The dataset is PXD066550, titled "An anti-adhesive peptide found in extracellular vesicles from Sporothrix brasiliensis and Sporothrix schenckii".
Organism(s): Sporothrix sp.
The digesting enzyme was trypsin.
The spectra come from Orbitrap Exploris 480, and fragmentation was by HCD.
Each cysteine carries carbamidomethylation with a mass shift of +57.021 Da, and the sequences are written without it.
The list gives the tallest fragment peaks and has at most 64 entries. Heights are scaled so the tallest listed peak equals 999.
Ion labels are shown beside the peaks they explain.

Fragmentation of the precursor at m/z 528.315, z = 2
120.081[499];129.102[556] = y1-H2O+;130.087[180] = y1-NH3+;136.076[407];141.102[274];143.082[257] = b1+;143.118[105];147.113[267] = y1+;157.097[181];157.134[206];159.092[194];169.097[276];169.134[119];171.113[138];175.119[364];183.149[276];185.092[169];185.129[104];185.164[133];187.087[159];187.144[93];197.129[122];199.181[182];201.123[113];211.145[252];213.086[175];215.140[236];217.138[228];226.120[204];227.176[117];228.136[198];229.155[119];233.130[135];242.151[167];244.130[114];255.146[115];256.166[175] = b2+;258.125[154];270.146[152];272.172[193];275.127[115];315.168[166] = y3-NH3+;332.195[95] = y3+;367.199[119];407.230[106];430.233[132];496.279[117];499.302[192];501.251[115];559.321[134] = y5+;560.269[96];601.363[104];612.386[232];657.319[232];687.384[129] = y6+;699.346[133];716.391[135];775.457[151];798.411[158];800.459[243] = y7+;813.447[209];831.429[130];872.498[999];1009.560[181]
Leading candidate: [Carbamyl]-VILQVQGQK
Match probability: 40%